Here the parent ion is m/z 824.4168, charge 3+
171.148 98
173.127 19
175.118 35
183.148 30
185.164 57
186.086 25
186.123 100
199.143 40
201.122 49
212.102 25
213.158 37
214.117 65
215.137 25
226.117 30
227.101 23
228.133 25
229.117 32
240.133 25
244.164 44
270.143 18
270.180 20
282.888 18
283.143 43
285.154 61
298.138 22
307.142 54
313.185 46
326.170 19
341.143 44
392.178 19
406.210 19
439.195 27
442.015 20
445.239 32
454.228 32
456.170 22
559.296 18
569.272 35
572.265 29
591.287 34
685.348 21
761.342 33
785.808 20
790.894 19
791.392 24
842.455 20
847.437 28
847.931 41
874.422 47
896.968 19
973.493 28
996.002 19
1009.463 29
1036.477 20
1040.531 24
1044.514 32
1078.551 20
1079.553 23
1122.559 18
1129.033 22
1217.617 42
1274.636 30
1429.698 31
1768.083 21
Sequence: VVNAPIFHVN[+0.9840]ADDPEAVIYVC[+57.0215]K
Certainty: moderate, 70%
Also possible: VVNAPIFHVNADDPEAVIYVC[+57.0215]K at M+1, very weak, 10%
The extra dalton could be deamidation or an isotope peak.
Marked peaks for the leading candidate: 307.142 = y2, 406.210 = y3, 569.272 = y4, 1078.551 = y9, 791.392 = y21+++, 199.143 = b2, 313.185 = b3, 171.148 = a2, 1079.553 = y9 iso1

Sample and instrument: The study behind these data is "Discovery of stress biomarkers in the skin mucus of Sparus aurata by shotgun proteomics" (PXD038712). Sample source (organism): Sparus aurata. Experimental condition: material: skin mucus; treatment: hypoxia. The protease used was trypsin. Spectra were acquired on Q Exactive.